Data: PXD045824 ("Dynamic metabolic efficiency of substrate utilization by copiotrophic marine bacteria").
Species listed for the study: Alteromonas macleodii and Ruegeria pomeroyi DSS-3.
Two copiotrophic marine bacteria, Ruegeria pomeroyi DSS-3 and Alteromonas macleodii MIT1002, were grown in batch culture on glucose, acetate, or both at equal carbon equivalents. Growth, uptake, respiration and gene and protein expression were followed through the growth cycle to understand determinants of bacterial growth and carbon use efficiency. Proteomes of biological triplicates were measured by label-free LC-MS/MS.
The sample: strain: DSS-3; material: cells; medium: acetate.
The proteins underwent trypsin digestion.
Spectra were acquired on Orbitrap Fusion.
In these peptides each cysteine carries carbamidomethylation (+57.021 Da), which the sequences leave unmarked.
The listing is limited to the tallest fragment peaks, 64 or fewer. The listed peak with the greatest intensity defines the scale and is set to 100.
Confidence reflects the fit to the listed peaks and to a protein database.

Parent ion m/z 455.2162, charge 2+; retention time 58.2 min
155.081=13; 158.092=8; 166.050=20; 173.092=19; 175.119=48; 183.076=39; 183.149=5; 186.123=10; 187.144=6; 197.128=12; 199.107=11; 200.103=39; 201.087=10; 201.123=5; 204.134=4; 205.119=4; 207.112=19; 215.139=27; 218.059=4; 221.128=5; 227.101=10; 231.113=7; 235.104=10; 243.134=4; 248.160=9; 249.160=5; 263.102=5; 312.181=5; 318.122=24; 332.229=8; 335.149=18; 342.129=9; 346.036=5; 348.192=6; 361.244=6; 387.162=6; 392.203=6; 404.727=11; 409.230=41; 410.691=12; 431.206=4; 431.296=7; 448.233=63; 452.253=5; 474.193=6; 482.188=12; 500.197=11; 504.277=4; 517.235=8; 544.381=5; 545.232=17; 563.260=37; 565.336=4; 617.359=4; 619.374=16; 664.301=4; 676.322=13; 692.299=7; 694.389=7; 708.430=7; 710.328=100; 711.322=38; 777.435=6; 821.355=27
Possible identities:
#1 AQFDICR | 99%
Formula: C38H60N12O12S | Calculated monoisotopic mass: 908.4174 Da | Precursor mass error: +0.5 ppm | Matched intensity: 46% | Cleavages seen: 5 of 6 | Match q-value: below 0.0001 | From protein: Oxidoreductase, aldo/keto reductase family (SPO0643, Q5LVQ7) | Taxon: Ruegeria pomeroyi
Annotated peaks: y1-NH3 at 158.092, y1 at 175.119, b2-NH3 at 183.076, b2 at 200.103, internal FD at 263.102, y2-NH3 at 318.122, y2 at 335.149, y6-H2O++ at 410.691, y3-NH3 at 431.206, y3 at 448.233, y4 at 563.260, y5 at 710.328, y6-NH3 at 821.355